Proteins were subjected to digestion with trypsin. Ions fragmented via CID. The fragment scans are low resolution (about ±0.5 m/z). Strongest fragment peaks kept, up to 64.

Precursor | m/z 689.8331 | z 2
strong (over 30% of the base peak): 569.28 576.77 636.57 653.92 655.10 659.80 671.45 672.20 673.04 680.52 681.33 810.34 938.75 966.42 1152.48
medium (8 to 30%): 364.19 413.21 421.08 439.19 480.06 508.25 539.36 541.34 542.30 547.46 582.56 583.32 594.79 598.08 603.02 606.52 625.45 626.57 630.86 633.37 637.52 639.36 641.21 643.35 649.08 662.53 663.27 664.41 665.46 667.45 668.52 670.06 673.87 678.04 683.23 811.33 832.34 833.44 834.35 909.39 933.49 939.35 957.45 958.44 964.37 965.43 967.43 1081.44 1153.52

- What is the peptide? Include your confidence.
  {"LLADGVGNYEGDR": 0.99}

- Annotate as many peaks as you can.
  [(413.21, "b4"), (541.34, "y10 2+ or a6"), (569.28, "b6"), (576.77, "y11 2+"), (633.37, "y12 2+"), (639.36, "y5"), (680.52, "precursor-H2O 2+"), (810.34, "y7"), (811.33, "y7 isotope"), (909.39, "y8"), (966.42, "y9"), (967.43, "y9 isotope"), (1081.44, "y10"), (1152.48, "y11"), (1153.52, "y11 isotope")]

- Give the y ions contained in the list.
  y5, y7, y8, y9, y10, y11 and y12.

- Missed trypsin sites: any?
  None were missed.